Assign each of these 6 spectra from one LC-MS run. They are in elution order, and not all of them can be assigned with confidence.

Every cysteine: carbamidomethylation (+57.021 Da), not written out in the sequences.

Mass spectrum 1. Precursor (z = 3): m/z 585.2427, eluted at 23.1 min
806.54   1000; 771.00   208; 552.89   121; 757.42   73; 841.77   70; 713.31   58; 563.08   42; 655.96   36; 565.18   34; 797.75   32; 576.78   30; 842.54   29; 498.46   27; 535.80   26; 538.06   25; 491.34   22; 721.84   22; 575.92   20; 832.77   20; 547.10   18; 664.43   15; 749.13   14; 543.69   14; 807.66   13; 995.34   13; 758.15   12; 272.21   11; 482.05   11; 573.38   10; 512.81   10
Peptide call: AAADDGEEPKS(+79.97)EPETK [0.70]; or AAADDGEEPKSEPET(+79.97)K [0.30]
Too few site-determining ions to place the modification firmly.
Annotation (top candidate):
  498.46 y8²⁺
  563.08 y9²⁺ +E
  655.96 y11²⁺ +GE
  713.31 y12²⁺ +D
  771.00 y13²⁺ +D
  806.54 y14²⁺ +A
  538.06 y14³⁺
  841.77 y15²⁺ +A
  721.84 y13-H3PO4²⁺
  757.42 y14-H3PO4²⁺
  552.89 prec-H3PO4³⁺

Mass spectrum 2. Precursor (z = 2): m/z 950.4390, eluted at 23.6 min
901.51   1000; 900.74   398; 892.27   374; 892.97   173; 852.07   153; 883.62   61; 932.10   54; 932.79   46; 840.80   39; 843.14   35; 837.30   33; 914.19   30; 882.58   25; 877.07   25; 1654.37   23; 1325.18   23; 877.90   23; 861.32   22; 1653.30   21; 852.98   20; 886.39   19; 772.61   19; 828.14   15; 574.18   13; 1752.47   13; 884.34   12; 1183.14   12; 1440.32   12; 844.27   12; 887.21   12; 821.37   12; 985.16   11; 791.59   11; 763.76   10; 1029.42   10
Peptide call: (+42.01)-SESGSKS(+79.97)SQPLASKQEK [0.30]; or (+42.01)-SESGS(+79.97)KSSQPLASKQEK [0.15]; or (+42.01)-SES(+79.97)GSKSSQPLASKQEK [0.15]; or (+42.01)-SESGSKSSQPLAS(+79.97)KQEK [0.15]
Too few site-determining ions to place the modification firmly.
Annotation (top candidate):
  900.74 y8
  882.58 y8-H2O
  883.62 y8-NH3
  837.30 y16-H3PO4²⁺
  877.07 y16-H2O²⁺
  901.51 prec-H3PO4²⁺

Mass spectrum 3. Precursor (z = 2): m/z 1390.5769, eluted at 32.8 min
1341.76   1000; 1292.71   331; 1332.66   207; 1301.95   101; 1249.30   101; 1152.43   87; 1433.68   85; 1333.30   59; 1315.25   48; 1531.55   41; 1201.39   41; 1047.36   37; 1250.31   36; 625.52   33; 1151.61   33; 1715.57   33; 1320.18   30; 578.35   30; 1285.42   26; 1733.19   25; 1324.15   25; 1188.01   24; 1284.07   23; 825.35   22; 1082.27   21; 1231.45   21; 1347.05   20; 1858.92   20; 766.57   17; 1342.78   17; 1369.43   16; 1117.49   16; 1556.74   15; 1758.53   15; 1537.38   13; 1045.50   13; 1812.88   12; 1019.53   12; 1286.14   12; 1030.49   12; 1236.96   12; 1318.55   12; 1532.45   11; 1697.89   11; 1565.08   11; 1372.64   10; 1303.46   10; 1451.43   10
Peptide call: LPAPAKPEQDS(+79.97)DSDS(+79.97)EGAAEGPAGAPR [0.75]; or LPAPAKPEQDSDS(+79.97)DS(+79.97)EGAAEGPAGAPR [0.15]
Too few site-determining ions to place the modification firmly.
Annotation (top candidate):
  825.35 y9
  1082.27 y12 +EGA
  1249.30 y13 +S(+79.97)
  578.35 b6
  1047.36 b10
  1531.55 b14
  1151.61 y13-H3PO4
  1715.57 y17-H2O
  1152.43 y23-H3PO4²⁺
  1318.55 b13-H3PO4
  1433.68 b14-H3PO4
  1341.76 prec-H3PO4²⁺
  1250.31 y13+i
  1532.45 b14+i

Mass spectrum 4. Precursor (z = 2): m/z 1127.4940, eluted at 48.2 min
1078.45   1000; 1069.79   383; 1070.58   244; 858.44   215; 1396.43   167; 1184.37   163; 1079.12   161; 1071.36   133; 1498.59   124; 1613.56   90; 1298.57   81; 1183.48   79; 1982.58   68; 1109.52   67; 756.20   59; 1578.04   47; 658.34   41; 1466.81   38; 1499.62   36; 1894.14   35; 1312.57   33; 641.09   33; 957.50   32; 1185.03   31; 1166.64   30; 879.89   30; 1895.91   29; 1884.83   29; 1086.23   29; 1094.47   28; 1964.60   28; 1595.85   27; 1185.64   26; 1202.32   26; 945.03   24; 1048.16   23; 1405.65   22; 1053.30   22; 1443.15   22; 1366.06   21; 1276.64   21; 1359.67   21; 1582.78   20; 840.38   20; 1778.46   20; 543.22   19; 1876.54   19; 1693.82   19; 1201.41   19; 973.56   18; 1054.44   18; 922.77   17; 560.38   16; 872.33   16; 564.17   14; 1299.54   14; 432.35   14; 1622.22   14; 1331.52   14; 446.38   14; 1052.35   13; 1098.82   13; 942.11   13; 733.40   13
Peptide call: RDSS(+79.97)DDWEIPDGQITVGQR [0.60]; or RDS(+79.97)SDDWEIPDGQITVGQR [0.35]
Too few site-determining ions to place the modification firmly.
Annotation (top candidate):
  858.44 y8
  1312.57 y12
  1498.59 y13 +W
  1613.56 y14 +D
  1895.91 y16 +S(+79.97)D
  1982.58 y17 +S
  641.09 b5
  756.20 b6 +D
  1184.37 b9 +WEI
  1396.43 b11 +PD
  840.38 y8-H2O
  1166.64 y11-NH3
  1595.85 y14-H2O
  1884.83 y17-H3PO4
  543.22 b5-H3PO4
  658.34 b6-H3PO4
  1053.30 b8-H2O
  1086.23 b9-H3PO4
  1298.57 b11-H3PO4
  1078.45 prec-H3PO4²⁺
  1054.44 b8-H2O+i
  1299.54 b11-H3PO4+i
  1499.62 y13+i

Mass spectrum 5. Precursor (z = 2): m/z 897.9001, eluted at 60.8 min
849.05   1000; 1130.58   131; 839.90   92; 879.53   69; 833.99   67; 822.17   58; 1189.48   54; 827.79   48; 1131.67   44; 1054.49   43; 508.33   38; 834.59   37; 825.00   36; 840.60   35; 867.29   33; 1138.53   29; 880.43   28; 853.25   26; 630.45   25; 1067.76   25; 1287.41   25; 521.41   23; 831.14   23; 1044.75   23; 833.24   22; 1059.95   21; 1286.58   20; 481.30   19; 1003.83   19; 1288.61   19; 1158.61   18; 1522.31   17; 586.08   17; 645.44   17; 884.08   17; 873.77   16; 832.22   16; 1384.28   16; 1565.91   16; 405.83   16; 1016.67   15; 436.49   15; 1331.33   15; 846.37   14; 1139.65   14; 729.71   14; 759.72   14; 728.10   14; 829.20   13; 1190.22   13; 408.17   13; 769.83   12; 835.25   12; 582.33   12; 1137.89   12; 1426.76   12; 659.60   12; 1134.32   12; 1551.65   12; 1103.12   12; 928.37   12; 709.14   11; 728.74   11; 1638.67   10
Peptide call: RSS(+79.97)VFAAEIMDAFDR [0.75]; or RS(+79.97)SVFAAEIMDAFDR [0.25]
Too few site-determining ions to place the modification firmly.
Annotation (top candidate):
  508.33 y4
  867.29 y7 +IMD
  1138.53 y10 +AAE
  521.41 b9²⁺
  1287.41 b11 +MD
  630.45 b6-H3PO4
  1189.48 b11-H3PO4
  849.05 prec-H3PO4²⁺
  1139.65 y10+i

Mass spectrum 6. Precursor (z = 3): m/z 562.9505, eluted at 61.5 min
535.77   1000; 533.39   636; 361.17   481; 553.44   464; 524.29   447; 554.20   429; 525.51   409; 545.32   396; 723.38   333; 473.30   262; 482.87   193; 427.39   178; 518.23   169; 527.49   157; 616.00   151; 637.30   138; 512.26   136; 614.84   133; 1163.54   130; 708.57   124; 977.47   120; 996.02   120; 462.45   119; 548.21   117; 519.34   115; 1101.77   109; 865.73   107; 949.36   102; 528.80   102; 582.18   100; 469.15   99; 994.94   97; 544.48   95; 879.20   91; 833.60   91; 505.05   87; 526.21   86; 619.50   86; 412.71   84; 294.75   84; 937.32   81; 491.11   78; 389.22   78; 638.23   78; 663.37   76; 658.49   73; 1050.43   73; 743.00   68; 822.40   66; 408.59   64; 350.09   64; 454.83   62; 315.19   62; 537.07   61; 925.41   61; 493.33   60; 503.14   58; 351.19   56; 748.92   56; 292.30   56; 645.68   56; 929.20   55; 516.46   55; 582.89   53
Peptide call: RGSGS(+79.97)VVVDLLYWR [0.60]; or RGS(+79.97)GSVVVDLLYWR [0.40]
Too few site-determining ions to place the modification firmly.
Annotation (top candidate):
  361.17 y2 +WR
  524.29 y3 +Y
  637.30 y4 +L
  482.87 y7²⁺ +VDL
  723.38 b7
  822.40 b8 +V
  937.32 b9 +D
  469.15 b9²⁺
  1050.43 b10 +L
  1163.54 b11 +L
  533.39 b11-H3PO4²⁺
  614.84 b12-H3PO4²⁺
  526.21 b10²⁺ or b6-H3PO4
  582.18 y9²⁺ or b11²⁺

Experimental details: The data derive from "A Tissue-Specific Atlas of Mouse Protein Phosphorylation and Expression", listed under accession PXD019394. The sample is from Mus musculus. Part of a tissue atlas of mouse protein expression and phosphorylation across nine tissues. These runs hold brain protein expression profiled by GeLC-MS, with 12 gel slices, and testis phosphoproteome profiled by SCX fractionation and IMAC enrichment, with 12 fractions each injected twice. Experimental condition: run type: fraction series; material: testis; extract: phosphopeptides, SCX-IMAC enrichment; fraction: 8. The peptides result from digestion with trypsin. The measurements used LTQ Orbitrap as the mass spectrometer and CID for fragmentation. Low-resolution MS/MS; allow 0.5 m/z on fragment masses.